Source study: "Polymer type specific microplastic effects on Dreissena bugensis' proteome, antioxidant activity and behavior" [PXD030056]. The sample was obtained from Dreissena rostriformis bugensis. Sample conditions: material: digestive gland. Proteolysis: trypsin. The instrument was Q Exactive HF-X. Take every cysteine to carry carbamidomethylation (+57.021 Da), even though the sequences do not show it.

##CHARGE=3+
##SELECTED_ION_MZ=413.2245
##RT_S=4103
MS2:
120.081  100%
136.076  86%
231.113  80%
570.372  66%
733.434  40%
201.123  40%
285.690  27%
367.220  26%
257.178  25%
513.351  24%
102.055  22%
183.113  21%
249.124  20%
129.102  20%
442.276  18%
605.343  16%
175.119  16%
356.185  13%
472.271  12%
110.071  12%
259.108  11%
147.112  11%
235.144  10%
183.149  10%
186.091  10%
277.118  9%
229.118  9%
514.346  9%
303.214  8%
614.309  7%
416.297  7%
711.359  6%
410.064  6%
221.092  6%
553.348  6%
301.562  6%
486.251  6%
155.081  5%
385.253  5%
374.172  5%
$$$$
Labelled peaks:
102.055 a1
120.081 F immonium
129.102 y1-H2O
136.076 Y immonium
147.112 y1
155.081 int. GP
201.123 int. EV-CO
221.092 int. YG
229.118 int. EV
249.124 a2
257.178 y4^2+
259.108 b2-H2O
277.118 b2
285.690 y5^2+
303.214 y2
367.220 y6^2+
416.297 y3
472.271 y8-H2O^2+
513.351 y4
553.348 y5-NH3
570.372 y5
733.434 y6
Best hit: EFEVYGPIRK
Reliability: very high
Elemental formula: C58H88N14O16
Calculated mass: 1236.6503 Da
Intensity explained: 70%
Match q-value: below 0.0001
Protein match: U1 small nuclear ribonucleoprotein 70 kDa (DPMN_001490, A0A9D4MK54)
Location: 72-81
Precursor neutral mass: 1236.652 Da
Order taken from the database: E1-F2, E3-V4